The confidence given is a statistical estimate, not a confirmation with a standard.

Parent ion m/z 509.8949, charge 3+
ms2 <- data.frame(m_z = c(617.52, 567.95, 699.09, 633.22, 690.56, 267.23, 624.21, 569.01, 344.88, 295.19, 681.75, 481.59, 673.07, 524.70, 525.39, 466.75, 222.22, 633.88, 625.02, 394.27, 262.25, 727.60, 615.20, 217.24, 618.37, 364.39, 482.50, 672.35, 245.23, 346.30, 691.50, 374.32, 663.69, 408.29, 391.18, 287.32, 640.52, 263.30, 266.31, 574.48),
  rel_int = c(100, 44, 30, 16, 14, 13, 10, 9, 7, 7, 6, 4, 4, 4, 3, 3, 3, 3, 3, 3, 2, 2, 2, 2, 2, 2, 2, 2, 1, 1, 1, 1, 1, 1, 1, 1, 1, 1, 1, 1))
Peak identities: y10++ 617.52, y9++ 567.95, y11++ 699.09, a2 267.23, y5++ 344.88, b2 295.19, y7++ 466.75, b3 394.27
Sequence: MYVSDEDDRLER
Match confidence: 99%
Monoisotopic mass: 1526.6671 Da | Precursor error: -2.8 ppm | Share of listed intensity explained: 65% | Cleavages seen: 5 of 11 | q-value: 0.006 | Protein match: Protein timeless (tim, P49021)

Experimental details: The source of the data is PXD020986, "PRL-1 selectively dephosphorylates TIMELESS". Organism of origin: Drosophila melanogaster. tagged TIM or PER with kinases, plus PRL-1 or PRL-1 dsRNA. Recorded for this sample: strain: S2; material: cells, immunoprecipitated gel band. The protease here was trypsin. Fragmentation: CID; instrument: LTQ Orbitrap Elite. Fragments were measured at unit resolution, so match them within 0.5 m/z.